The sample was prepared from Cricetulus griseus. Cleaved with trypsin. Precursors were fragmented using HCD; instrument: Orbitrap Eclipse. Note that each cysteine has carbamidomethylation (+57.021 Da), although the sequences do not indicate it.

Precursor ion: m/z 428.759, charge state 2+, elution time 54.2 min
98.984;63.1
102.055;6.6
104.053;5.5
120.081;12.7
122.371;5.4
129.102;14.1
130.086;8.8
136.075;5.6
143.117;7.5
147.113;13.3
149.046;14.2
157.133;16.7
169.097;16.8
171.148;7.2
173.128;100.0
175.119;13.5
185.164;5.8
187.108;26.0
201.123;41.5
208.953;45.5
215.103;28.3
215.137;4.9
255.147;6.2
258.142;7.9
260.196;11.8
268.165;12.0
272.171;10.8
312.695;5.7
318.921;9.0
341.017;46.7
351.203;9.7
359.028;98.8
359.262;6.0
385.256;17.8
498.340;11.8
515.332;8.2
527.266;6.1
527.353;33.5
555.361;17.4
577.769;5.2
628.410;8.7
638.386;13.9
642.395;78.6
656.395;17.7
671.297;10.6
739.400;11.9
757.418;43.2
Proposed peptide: SLEPAVLK (98%)
PTMs: none
Intensity explained: 29%
Precursor neutral mass: 855.503 Da
Order not shown by the fragments: S1-L2, P4-A5
Peaks accounted for:
ion	m/z
y1 +K	147.113
y2 +L	260.196
y3 +V	359.262
y5 +PA	527.353
y6 +E	656.395
b2 +SL	201.123
y1-H2O	129.102
y1-NH3	130.086
y6-H2O	638.386
a2	173.128
PAV internal	268.165
immonium E	102.055
Probable second peptide in the scan: VDSGLLPR, 2+, precursor 428.75. Ions: y1 175.119, b2 215.103, y2 272.171, y3 385.256, y4 498.340, y5 555.361, y6 642.395, y7 757.418